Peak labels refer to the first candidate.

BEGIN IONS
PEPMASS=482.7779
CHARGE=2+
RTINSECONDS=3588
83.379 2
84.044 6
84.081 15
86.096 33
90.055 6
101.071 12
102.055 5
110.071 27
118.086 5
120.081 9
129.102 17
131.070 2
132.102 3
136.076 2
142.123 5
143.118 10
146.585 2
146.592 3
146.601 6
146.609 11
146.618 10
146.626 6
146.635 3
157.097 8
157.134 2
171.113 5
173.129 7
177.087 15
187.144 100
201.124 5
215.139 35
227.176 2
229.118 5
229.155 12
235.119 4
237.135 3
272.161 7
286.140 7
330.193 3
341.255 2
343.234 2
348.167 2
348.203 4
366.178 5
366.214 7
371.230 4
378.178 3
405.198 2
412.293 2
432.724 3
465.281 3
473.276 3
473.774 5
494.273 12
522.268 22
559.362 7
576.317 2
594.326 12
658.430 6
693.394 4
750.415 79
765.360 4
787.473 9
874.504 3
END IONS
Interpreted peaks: 132.102 = y1 +L, 229.155 = y2 +P, 366.214 = y3 +H, 465.281 = y4 +V, 594.326 = y5 +E, 693.394 = y6 +V, 750.415 = y7 +G, 215.139 = b2 +TL, 272.161 = b3 +G, 371.230 = b4 +V, 348.203 = y3-H2O, 576.317 = y5-H2O, 187.144 = a2, 343.234 = a4, 473.774 = precursor-H2O^2, 129.102 = internal GV-CO, 143.118 = internal LG-CO, 157.097 = internal GV, 171.113 = internal LG, 201.124 = internal VE-CO, 229.118 = internal VE, 235.119 = internal HP, 237.135 = internal VH, 286.140 = internal GVE, 348.167 = internal EVH-H2O, 366.178 = internal EVH, 84.044 = immonium E-H2O, 86.096 = immonium L/I, 102.055 = immonium E, 110.071 = immonium H
Match: TLGVEVHPL
Chance of being right: 0.99
Calculated monoisotopic mass: 963.5389 Da; Bonds covered: 7 of 8; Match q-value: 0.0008; Source protein: GTP-binding nuclear protein Ran (RAN, P62826); Protein's organism: Homo sapiens; Neutral mass: 963.541 Da

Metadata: This sample is of Homo sapiens origin. Sample conditions: run type: fraction series; strain: SK-N-MC expressing HLA-A*02:01; material: cells; health: Ewing sarcoma; treatment: interferon gamma; dose: 100 IU/mL; time: 24 h; extract: HLA class I peptides (bb7.2 immunoprecipitation); fraction: 10. Enzyme: none (no digestion step). Fragmentation was carried out by HCD, with Orbitrap Fusion as the instrument.